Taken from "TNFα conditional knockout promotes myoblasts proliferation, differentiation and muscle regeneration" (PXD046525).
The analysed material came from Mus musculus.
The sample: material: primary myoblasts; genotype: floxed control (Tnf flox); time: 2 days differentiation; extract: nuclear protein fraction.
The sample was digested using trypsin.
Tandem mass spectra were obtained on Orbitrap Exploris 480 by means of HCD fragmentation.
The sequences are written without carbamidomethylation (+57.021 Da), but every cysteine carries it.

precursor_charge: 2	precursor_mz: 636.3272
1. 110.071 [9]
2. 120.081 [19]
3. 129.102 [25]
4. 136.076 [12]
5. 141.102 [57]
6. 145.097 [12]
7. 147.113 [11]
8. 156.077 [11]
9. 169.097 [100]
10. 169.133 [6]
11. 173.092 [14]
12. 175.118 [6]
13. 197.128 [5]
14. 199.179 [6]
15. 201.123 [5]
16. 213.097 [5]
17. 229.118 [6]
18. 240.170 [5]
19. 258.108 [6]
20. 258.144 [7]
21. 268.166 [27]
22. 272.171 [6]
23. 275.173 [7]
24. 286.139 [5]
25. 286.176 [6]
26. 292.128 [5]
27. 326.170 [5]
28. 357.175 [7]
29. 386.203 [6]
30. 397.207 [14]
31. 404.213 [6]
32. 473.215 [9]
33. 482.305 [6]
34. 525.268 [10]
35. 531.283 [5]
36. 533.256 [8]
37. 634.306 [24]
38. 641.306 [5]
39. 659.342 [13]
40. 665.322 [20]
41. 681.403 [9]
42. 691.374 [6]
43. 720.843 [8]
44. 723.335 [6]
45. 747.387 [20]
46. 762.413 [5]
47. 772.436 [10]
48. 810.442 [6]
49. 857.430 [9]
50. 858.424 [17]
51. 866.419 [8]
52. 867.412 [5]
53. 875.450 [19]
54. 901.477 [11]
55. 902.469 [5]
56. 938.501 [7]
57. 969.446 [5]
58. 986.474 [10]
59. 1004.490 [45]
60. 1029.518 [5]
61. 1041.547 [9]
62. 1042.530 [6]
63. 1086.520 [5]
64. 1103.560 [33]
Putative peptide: [Delta:H(2)C(2)]-AAVEQLTEEQK
Confidence in the match: probable
Mods: an acetaldehyde adduct on the N-terminus
Matched intensity: 62%
Backbone bonds with an ion: 9 of 10
From protein: Troponin C, slow skeletal and cardiac muscles (Tnnc1, P19123)
Residues: 7-17
Protein's organism: Mus musculus
Explained peaks: 129.102 -> y1-H2O; 141.102 -> a2; 147.113 -> y1; 169.097 -> b2; 201.123 -> int(VE-CO); 229.118 -> int(VE); 240.170 -> a3; 258.108 -> int(EQ); 258.144 -> y2-NH3; 268.166 -> b3; 275.173 -> y2; 357.175 -> int(VEQ); 386.203 -> y3-H2O; 397.207 -> b4; 404.213 -> y3; 525.268 -> b5; 533.256 -> y4; 634.306 -> y5; 747.387 -> y6; 857.430 -> y7-H2O; 858.424 -> y7-NH3; 875.450 -> y7; 986.474 -> y8-H2O; 1004.490 -> y8; 1086.520 -> y9-NH3; 1103.560 -> y9